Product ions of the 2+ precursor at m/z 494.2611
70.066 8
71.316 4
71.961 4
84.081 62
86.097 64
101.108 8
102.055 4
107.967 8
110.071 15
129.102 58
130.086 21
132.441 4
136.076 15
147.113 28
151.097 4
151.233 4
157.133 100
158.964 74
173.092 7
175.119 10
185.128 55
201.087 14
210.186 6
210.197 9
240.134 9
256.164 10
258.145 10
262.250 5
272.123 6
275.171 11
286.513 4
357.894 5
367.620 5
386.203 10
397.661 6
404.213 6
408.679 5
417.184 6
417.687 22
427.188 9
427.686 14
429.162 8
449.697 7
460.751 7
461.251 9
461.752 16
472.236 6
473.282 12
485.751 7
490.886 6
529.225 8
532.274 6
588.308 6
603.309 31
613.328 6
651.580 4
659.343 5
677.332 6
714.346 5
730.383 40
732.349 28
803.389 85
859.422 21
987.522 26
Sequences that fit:
- ALAEAQEQK (0.99)
Mods: none
Formula: C41H70N12O16
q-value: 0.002
From protein: Putative membrane alanyl aminopeptidase (NCAV_0019, A0A2K5ANP0)
Position in protein: 760-768
Species: Candidatus Nitrosocaldus
Peak assignments:
  84.081 immonium K-NH3
  86.097 immonium L/I
  101.108 immonium K
  102.055 immonium E
  129.102 y_1-H2O
  130.086 y_1-NH3
  147.113 y_1
  157.133 a_2
  173.092 int AE-CO
  185.128 b_2
  201.087 int AE
  256.164 b_3
  258.145 y_2-NH3
  272.123 int AEA
  275.171 y_2
  386.203 y_3-H2O
  404.213 y_3
  532.274 y_4
  603.309 y_5
  714.346 y_6-H2O
  732.349 y_6
  803.389 y_7

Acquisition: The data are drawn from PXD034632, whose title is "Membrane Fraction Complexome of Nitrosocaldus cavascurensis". Source organism: Candidatus Nitrosocaldus cavascurensis. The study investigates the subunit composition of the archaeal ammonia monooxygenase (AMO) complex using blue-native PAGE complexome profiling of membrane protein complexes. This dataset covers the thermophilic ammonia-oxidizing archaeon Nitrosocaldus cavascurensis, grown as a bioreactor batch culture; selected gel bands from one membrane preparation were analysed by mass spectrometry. Conditions of this sample: material: cell membrane fraction; medium: freshwater medium with 1 mM ammonium chloride and 1 mM pyruvate; setting: bioreactor batch culture at 68 °C, pH 7.0; extract: n-dodecyl-beta-D-maltoside solubilized membrane proteins, blue-native PAGE gel bands. The digesting enzyme was trypsin. MS/MS acquired on Q Exactive HF. Fragment peaks have been charge-reduced to 1+ wherever their charge could be determined.